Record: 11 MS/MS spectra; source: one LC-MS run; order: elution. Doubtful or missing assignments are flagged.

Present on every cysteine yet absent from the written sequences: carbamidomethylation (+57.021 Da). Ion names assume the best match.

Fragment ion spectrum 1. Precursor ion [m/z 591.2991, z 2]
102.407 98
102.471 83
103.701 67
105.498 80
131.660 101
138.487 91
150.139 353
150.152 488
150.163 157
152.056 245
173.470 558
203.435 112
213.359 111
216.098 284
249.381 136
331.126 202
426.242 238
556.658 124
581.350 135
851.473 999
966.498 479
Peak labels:
  216.10 b2
  331.13 b3
  426.24 y8++
  851.47 y8
  966.50 y9
Best candidate: SQDPAGQHLTK, 0.60
Measured neutral mass: 1180.584 Da

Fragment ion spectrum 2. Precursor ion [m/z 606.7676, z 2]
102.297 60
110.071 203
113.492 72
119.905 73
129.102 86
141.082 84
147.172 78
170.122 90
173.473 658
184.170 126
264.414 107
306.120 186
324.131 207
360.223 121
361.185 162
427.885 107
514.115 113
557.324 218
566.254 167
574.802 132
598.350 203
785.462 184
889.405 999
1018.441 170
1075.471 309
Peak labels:
  110.07 imm(H)
  306.12 b3-H2O
  324.13 b3
  566.25 y4
  889.41 y7
  1018.44 y8
  1075.47 y9
Best candidate: HGEPPEDFER, 0.90
Mods: none
Mass error: -0.1 ppm
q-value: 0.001
Protein: Carboxypeptidase (cpy1, B6JZ44)
Protein's organism: Schizosaccharomyces japonicus
Measured neutral mass: 1211.521 Da

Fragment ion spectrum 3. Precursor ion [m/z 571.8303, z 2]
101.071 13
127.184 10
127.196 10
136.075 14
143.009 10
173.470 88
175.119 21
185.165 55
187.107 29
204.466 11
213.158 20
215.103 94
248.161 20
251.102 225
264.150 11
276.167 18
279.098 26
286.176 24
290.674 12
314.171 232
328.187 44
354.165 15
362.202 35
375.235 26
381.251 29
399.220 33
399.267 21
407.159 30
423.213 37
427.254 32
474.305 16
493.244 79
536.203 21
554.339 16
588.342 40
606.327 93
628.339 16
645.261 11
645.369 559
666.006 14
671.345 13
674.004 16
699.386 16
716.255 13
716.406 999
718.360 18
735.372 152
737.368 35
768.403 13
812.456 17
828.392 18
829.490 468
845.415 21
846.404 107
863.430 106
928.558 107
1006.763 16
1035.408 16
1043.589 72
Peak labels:
  175.12 y1
  185.17 internal VI-CO
  187.11 a2
  213.16 internal VI
  215.10 b2
  276.17 y2
  286.18 a3
  314.17 b3
  328.19 internal DVI
  375.24 y3
  427.25 b4
  474.31 y4
  588.34 y5
  628.34 y6-NH3
  645.37 y6
  716.41 y7
  812.46 y8-NH3
  829.49 y8
  928.56 y9
  1043.59 y10
Best candidate: VDVIAGNVVTR, 0.99
Mods: none
Mass error: +0.5 ppm
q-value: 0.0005
Protein: Inosine-5'-monophosphate dehydrogenase (gua1, B6K0A5)
Protein's organism: Schizosaccharomyces japonicus
Measured neutral mass: 1141.646 Da
Likely co-fragmented peptide: DYQELMNTK (2+, m/z 571.26): y2 248.16, b2 279.10, y3 362.20, b3 407.16, y4 493.24, y5 606.33, y6 735.37, y7 863.43

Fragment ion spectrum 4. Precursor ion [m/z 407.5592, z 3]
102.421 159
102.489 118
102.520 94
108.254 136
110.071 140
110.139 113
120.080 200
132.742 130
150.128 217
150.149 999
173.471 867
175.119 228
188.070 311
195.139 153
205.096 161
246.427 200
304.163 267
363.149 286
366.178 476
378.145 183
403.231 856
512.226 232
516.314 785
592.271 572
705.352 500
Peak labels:
  110.07 imm(H)
  175.12 y1
  304.16 y2
  366.18 b3
  403.23 y3
  516.31 y4
  592.27 b5
  705.35 b6
Best candidate: IHDPELLVER, 0.99
Mods: none
Mass error: -0.3 ppm
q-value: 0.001
Protein: Aspartate--tRNA ligase, cytoplasmic (drs1, B6K008)
Protein's organism: Schizosaccharomyces japonicus
Measured neutral mass: 1219.656 Da

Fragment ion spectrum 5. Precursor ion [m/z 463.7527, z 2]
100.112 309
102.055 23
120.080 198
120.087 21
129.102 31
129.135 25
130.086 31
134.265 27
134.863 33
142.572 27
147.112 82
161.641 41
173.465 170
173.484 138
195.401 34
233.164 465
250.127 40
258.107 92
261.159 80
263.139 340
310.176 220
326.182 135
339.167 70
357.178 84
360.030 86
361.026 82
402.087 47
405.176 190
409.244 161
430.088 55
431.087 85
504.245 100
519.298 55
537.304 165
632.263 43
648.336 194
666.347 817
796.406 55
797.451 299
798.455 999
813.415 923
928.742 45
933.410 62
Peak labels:
  102.06 imm(E)
  120.08 imm(F)
  129.10 y1-H2O
  130.09 y1-NH3
  147.11 y1
  233.16 a2
  258.11 internal EQ
  261.16 b2
  263.14 internal VY
  310.18 y2
  339.17 internal EQV-H2O
  357.18 internal EQV
  405.18 internal FEQ
  409.24 y3
  504.25 internal FEQV
  537.30 y4
  648.34 y5-H2O
  666.35 y5
  813.42 y6
Best candidate: LFEQVYK, 0.99
Mods: none
Mass error: -0.1 ppm
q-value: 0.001
Protein: Hsp70-like protein (ssc1, B6JYF3)
Protein's organism: Schizosaccharomyces japonicus
Measured neutral mass: 925.491 Da

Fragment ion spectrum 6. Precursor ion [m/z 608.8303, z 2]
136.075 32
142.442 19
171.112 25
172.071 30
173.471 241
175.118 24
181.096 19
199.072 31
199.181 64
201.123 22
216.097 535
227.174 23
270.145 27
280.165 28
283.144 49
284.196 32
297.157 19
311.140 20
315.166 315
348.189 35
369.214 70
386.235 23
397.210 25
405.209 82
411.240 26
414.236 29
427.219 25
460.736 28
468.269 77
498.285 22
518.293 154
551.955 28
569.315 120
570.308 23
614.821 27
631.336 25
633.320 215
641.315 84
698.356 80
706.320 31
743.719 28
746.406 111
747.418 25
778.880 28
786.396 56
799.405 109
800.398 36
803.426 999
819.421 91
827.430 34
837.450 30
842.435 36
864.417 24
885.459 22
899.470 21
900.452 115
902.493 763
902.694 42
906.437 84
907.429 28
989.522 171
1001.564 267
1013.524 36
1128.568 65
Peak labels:
  171.11 internal GI
  199.07 b2-NH3
  216.10 b2
  297.16 b3-H2O
  315.17 b3
  348.19 y3
  397.21 b4-NH3
  405.21 y4
  414.24 b4
  518.29 y5
  633.32 y6
  746.41 y7
  786.40 y8-NH3
  803.43 y8
  885.46 y9-NH3
  902.49 y9
  1001.56 y10
Best candidate: TNVVGIDLGNSK, 0.99
Mods: none
Mass error: +0.1 ppm
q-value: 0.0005
Protein: Heat shock protein Pss1 (pss1, B6K708)
Protein's organism: Schizosaccharomyces japonicus
Measured neutral mass: 1215.646 Da
Likely co-fragmented peptide: GNPTVEVDLTTETGVHR (3+, m/z 608.97): b2 172.07, y1 175.12, y4 468.27, y5 569.32, y6 698.36, y7 799.41, y8 900.45, y10 1128.57

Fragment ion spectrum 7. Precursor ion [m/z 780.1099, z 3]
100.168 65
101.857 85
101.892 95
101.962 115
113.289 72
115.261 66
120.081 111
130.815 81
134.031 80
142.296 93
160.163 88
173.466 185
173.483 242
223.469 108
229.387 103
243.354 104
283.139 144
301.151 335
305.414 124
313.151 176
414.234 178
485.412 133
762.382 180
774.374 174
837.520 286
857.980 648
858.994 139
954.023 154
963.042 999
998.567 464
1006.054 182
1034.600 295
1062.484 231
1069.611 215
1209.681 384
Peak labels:
  301.15 internal SAAA
  414.23 b5
  837.52 y8
  857.98 y17++
  963.04 y19++
  998.57 y20++
  1069.61 y22++
  1209.68 y12
Best candidate: ISAAAPIPTAHVAAETPAPIIQAK, 0.90
Mods: none
Mass error: +1.0 ppm
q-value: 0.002
Protein: RNA polymerase II degradation factor 1 (def1, B6K1K5)
Protein's organism: Schizosaccharomyces japonicus
Measured neutral mass: 2337.308 Da

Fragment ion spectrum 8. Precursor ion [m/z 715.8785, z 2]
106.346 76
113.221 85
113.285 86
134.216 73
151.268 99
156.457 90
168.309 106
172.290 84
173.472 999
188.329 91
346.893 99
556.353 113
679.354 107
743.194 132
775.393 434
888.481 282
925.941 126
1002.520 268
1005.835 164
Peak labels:
  775.39 y7
  888.48 y8
  1002.52 y9
Best candidate: VESLNLTEAALDR, 0.90
Mods: none
Mass error: +0.8 ppm
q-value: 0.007
Protein: RuvB-like helicase (rvb1, B6K6M0)
Protein's organism: Schizosaccharomyces japonicus
Measured neutral mass: 1429.742 Da

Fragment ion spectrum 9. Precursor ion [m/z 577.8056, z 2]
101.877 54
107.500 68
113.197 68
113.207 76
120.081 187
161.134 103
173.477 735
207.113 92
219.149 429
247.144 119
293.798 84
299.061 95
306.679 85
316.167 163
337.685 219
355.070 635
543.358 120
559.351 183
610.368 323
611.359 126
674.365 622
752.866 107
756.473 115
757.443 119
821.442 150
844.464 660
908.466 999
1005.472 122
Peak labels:
  120.08 imm(F)
  219.15 a2
  247.14 b2
  316.17 b3-H2O
  337.69 y6++
  610.37 y6-CH4SO
  674.37 y6
  844.46 y8-CH4SO
  908.47 y8
Best candidate: FVSFPAM[Oxidation]ALR, 0.90
Mods: oxidation on M7
Mass error: +1.1 ppm
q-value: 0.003
Protein: Tyrosine--tRNA ligase (yrs1, B6JV41)
Protein's organism: Schizosaccharomyces japonicus
Measured neutral mass: 1153.597 Da

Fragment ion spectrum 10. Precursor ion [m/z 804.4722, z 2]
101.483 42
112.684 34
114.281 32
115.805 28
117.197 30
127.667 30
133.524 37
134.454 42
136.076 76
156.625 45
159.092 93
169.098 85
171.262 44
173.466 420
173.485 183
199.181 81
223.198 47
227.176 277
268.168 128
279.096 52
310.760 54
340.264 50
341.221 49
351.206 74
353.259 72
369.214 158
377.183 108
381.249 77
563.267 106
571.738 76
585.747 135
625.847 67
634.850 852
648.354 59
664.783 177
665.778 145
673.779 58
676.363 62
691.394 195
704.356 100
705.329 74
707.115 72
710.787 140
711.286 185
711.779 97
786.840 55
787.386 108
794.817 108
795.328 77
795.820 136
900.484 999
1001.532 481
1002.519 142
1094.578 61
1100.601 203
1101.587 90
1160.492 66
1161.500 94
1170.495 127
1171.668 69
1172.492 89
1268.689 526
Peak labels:
  169.10 internal PA
  199.18 a2
  227.18 b2
  268.17 internal PAV
  340.26 b3
  369.21 internal PAVT
  381.25 internal LPAV
  625.85 y12-H2O++
  634.85 y12++
  691.39 y13++
  704.36 y6
  900.48 y8
  1001.53 y9
  1100.60 y10
  1268.69 y12
Best candidate: LLLPAVTPVTNENVK, 0.90
Mods: none
Mass error: +0.3 ppm
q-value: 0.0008
Protein: Protein disulfide-isomerase (pdi1, B6JV82)
Protein's organism: Schizosaccharomyces japonicus
Measured neutral mass: 1606.930 Da

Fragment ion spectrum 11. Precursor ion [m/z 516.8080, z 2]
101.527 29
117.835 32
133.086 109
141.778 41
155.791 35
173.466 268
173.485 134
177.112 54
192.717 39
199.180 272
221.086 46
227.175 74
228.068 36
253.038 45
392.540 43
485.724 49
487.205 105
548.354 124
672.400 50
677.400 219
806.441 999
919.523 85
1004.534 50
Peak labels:
  199.18 a2
  227.18 b2
  548.35 y4
  677.40 y5
  806.44 y6
  919.52 y7
Best candidate: LIEELIFR, 0.99
Mods: none
Mass error: -0.1 ppm
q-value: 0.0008
Protein: Polyamine N-acetyltransferase (SJAG_02296, B6K232)
Protein's organism: Schizosaccharomyces japonicus
Measured neutral mass: 1031.601 Da

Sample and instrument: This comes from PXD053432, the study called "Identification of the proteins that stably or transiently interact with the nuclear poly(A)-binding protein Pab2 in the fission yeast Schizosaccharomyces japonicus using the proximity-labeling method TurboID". The biological material was derived from Schizosaccharomyces japonicus. Experimental condition: material: vegetative cells; genotype: parental strain (untagged); treatment: no bait (parental control); extract: streptavidin enrichment of biotinylated proteins. enzyme=trypsin. Measured on Orbitrap Fusion (HCD).